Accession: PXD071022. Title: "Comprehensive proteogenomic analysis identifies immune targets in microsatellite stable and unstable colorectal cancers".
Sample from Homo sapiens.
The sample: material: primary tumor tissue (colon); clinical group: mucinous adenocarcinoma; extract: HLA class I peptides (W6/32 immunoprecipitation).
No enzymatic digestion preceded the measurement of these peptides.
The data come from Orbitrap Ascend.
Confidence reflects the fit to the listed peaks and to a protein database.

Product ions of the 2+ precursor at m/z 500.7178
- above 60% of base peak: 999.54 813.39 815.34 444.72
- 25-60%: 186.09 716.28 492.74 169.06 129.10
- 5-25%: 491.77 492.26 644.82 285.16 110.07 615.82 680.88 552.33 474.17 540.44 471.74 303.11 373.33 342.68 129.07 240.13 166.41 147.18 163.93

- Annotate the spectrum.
  * 303.11 = y2 +HM[Oxidation]
* 474.17 = y4 +GN
* 716.28 = y6 +NQ
* 815.34 = y7 +V
* 186.09 = b2 +GQ
* 285.16 = b3 +V
* 169.06 = b2-NH3
* 110.07 = imm(H)

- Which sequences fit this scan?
  GQVNQGNHM[Oxidation] - 98%

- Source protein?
  Protein SSXT (SS18, Q15532), residues 236 to 244.

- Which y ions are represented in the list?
  y2, y4, y6 and y7.